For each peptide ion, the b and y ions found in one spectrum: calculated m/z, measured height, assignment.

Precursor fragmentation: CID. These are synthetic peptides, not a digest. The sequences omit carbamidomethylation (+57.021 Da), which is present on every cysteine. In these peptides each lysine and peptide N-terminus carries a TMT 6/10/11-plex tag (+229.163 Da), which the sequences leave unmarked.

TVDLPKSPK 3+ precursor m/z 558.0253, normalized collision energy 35
BEGIN PEAKS
188.642:1 (y1^2+)
331.218:6 (b1)
376.276:11 (y1)
430.286:6 (b2)
459.313:8 (y4^2+)
473.328:19 (y2)
507.839:44 (y5^2+)
545.313:100 (b3)
564.381:62 (y6^2+)
600.374:14 (b7^2+)
621.895:11 (y7^2+)
648.900:2 (b8^2+)
658.397:15 (b4)
671.429:12 (y8^2+)
917.618:2 (y4)
1014.671:2 (y5)
END PEAKS

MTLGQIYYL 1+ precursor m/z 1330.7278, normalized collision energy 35
BEGIN PEAKS
462.258:8 (b2)
575.342:13 (b3)
632.364:13 (b4)
760.422:74 (b5)
873.507:86 (b6)
970.524:1 (y8)
1036.570:100 (b7)
1199.633:96 (b8)
END PEAKS

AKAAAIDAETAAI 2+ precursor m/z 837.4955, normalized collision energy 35
BEGIN PEAKS
492.834:6 (b6^2+)
550.347:43 (b7^2+)
585.866:8 (b8^2+)
650.387:30 (b9^2+)
658.465:1 (b2)
687.396:3 (y12^2+)
690.330:2 (y7)
700.911:50 (b10^2+)
729.502:2 (b3)
736.430:45 (b11^2+)
771.948:100 (b12^2+)
800.539:3 (b4)
871.577:3 (b5)
984.661:5 (b6)
1099.688:4 (b7)
1170.725:2 (b8)
1299.767:3 (b9)
END PEAKS

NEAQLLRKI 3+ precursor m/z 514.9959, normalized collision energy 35
BEGIN PEAKS
323.234:5 (y3^2+)
344.213:27 (b1)
379.776:9 (y4^2+)
436.318:18 (y5^2+)
473.256:86 (b2)
489.360:64 (y2)
500.347:59 (y6^2+)
527.814:23 (b7^2+)
535.866:100 (y7^2+)
544.293:36 (b3)
600.387:32 (y8^2+)
645.461:5 (y3)
672.351:77 (b4)
758.545:5 (y4)
785.435:36 (b5)
871.629:9 (y5)
898.520:9 (b6)
END PEAKS

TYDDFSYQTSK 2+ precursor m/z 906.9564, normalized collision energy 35
BEGIN PEAKS
331.218:8 (b1)
376.276:10 (y1)
463.308:15 (y2)
494.281:7 (b2)
564.355:16 (y3)
609.308:74 (b3)
692.414:14 (y4)
724.335:100 (b4)
855.477:15 (y5)
871.404:14 (b5)
942.509:21 (y6)
958.436:11 (b6)
1089.578:82 (y7)
1121.499:10 (b7)
1204.605:65 (y8)
1249.557:13 (b8)
1319.632:12 (y9)
1350.605:5 (b9)
1437.637:4 (b10)
1482.695:11 (y10)
END PEAKS

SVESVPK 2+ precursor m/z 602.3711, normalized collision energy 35
BEGIN PEAKS
317.202:11 (b1)
376.276:11 (y1)
394.739:7 (y5^2+)
416.271:11 (b2)
473.328:100 (y2)
545.313:28 (b3)
572.397:8 (y3)
632.345:21 (b4)
659.429:20 (y4)
731.414:44 (b5)
788.472:16 (y5)
887.540:11 (y6)
END PEAKS

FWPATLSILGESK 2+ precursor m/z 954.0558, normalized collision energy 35
BEGIN PEAKS
376.276:13 (y1)
377.239:35 (b1)
463.308:19 (y2)
563.318:45 (b2)
588.855:1 (y9^2+)
592.350:4 (y3)
649.372:29 (y4)
660.371:5 (b3)
731.408:9 (b4)
762.456:28 (y5)
765.940:7 (y12^2+)
832.456:14 (b5)
875.540:15 (y6)
962.572:14 (y7)
1032.572:9 (b7)
1075.656:12 (y8)
1145.656:7 (b8)
1176.704:11 (y9)
1247.741:7 (y10)
1258.740:13 (b9)
1315.761:3 (b10)
1344.794:100 (y11)
1444.804:9 (b11)
1530.873:21 (y12)
1531.836:14 (b12)
END PEAKS

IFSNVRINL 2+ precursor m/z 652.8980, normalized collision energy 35
BEGIN PEAKS
343.254:30 (b1)
473.787:30 (b6^2+)
490.323:17 (b2)
515.330:3 (y4)
530.329:13 (b7^2+)
577.355:7 (b3)
587.351:100 (b8^2+)
614.398:7 (y5)
691.398:23 (b4)
728.441:7 (y6)
790.466:17 (b5)
815.473:20 (y7)
962.542:70 (y8)
END PEAKS

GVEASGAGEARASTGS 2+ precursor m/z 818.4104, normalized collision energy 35
BEGIN PEAKS
287.192:13 (b1)
351.151:1 (y4)
386.260:21 (b2)
515.303:55 (b3)
561.263:4 (y13^2+)
578.289:4 (y6)
586.340:31 (b4)
607.820:38 (b11^2+)
625.784:4 (y14^2+)
643.339:9 (b12^2+)
649.326:100 (y7)
673.372:23 (b5)
686.855:16 (b13^2+)
730.393:23 (b6)
737.378:19 (b14^2+)
765.889:43 (b15^2+)
778.369:11 (y8)
801.430:33 (b7)
835.390:13 (y9)
858.452:19 (b8)
906.428:10 (y10)
963.449:22 (y11)
987.494:94 (b9)
1050.481:36 (y12)
1058.532:15 (b10)
1121.518:54 (y13)
1214.633:2 (b11)
1250.561:29 (y14)
1285.670:1 (b12)
1349.629:6 (y15)
END PEAKS

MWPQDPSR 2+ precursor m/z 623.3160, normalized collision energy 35
BEGIN PEAKS
359.204:69 (y3)
361.211:8 (b1)
547.290:15 (b2)
602.289:1 (y5)
699.342:8 (y6)
772.401:2 (b4)
885.421:6 (y7)
887.428:100 (b5)
1071.513:1 (b7)
END PEAKS